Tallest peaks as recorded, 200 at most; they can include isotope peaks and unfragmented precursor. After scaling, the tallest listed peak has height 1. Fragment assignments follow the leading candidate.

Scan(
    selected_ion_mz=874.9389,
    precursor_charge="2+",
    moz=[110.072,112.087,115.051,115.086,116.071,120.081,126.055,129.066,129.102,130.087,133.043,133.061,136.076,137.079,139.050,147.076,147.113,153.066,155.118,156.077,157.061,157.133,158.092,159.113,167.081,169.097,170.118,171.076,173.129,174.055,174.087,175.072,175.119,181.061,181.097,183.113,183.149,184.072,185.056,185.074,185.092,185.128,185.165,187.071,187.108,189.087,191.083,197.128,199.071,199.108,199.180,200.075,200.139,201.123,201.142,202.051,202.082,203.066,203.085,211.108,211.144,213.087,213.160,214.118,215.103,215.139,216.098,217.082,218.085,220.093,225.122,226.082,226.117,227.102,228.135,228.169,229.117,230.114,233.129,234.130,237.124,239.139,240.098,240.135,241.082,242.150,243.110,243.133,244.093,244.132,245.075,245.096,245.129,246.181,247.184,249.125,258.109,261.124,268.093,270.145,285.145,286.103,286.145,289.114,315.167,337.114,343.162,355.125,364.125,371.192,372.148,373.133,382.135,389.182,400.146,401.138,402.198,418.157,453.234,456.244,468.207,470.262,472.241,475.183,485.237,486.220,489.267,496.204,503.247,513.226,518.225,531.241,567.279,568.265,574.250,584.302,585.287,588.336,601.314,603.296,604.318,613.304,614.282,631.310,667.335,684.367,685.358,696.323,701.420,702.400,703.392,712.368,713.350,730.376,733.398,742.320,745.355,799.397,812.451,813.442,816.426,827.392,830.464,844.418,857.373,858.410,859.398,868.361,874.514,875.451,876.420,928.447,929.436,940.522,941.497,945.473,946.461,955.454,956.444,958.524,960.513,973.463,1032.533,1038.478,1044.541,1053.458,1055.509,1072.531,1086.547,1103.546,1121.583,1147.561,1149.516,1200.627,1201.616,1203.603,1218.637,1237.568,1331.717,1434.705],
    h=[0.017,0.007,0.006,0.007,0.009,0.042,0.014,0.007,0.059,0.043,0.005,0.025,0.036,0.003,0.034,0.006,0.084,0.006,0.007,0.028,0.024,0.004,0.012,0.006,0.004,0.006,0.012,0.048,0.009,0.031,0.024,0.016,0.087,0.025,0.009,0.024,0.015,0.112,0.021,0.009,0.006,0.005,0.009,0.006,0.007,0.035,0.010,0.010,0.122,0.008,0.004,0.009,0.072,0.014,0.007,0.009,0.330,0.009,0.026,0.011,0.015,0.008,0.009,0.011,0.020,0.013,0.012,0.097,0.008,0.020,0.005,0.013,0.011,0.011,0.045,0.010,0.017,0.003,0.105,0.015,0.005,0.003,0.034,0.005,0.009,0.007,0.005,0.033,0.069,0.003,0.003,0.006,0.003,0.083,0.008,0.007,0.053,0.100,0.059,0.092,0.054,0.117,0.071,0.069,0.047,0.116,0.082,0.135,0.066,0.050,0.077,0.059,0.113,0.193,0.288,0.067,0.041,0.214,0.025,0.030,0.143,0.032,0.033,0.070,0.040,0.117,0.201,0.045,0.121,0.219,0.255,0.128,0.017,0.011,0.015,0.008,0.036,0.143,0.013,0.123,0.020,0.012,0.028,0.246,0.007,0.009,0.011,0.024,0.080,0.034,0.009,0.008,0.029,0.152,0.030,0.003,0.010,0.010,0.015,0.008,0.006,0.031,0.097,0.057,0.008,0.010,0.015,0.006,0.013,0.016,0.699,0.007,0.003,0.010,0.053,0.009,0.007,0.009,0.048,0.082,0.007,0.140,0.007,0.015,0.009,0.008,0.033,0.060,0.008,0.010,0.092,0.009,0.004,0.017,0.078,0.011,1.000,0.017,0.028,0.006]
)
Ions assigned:
1218.637: y10
202.082: internal-SN
400.146: b4-H2O
518.225: internal-PYQE
631.310: internal-PYQEL
513.226: b5-H2O
418.157: b4
489.267: y4
389.182: internal-PYQ
730.376: internal-PYQELV
588.336: y5
531.241: b5
199.071: b2-H2O
503.247: a5
286.103: b3-H2O
184.072: internal-SN-H2O
233.129: internal-PY-CO
261.124: internal-PY
217.082: b2
830.464: y7
1121.583: y9
147.113: y1
246.181: y2
343.162: internal-VNE
958.524: y8
701.420: y6
1201.616: y10-NH3
200.139: internal-NI-CO
244.093: internal-NE
289.114: internal-SSN
129.102: y1-H2O
258.109: internal-QE
941.497: y8-NH3
371.192: internal-QEL
315.167: internal-SNI
228.135: internal-NI
130.087: y1-NH3
402.198: internal-SSNI
136.076: imm. Y
189.087: a2
240.098: internal-QE-H2O
472.241: y4-NH3
243.133: internal-EL
470.262: internal-QELV
456.244: internal-ELVN
1331.717: y11
203.085: internal-SN iso1
174.087: internal-SN-CO
157.061: internal-SS-H2O
229.117: internal-EV
1200.627: y10-H2O
175.072: internal-SS
812.451: y7-H2O
183.149: internal-IP-CO
211.144: internal-IP
234.130: internal-PY-CO iso1
201.123: internal-EV-CO
215.139: internal-EL-CO
601.314: y10-NH3²⁺
226.082: internal-NE-H2O
216.098: internal-NE-CO
214.118: internal-VN
211.108: internal-EV-H2O
228.169: y2-H2O
185.165: internal-LV-CO
200.075: b2-H2O iso1
213.160: internal-LV
185.074: internal-SN-H2O iso1
247.184: y2 iso1
813.442: y7-NH3
218.085: b2 iso1
201.142: internal-NI-CO iso1
245.096: internal-NE iso1
147.076: internal-SS-CO
225.122: internal-EL-H2O
230.114: internal-QE-CO
137.079: imm. Y iso1
Suggested sequence: ESSNIPYQELVNEVK, 0.99
Formula: C76H121N19O28
Precursor error: +0.2 ppm
Explained intensity: 61%
Backbone bonds with an ion: 11 of 14
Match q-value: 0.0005
Neutral mass: 1747.863 Da
Order not fixed by the main ion series: E1-S2, S3-N4, N12-E13

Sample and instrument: The study's record names Spodoptera frugiperda and Trichoplusia ni. The enzyme used for digestion was trypsin. Fragments with a clear isotope pattern were recalculated as singly charged ions.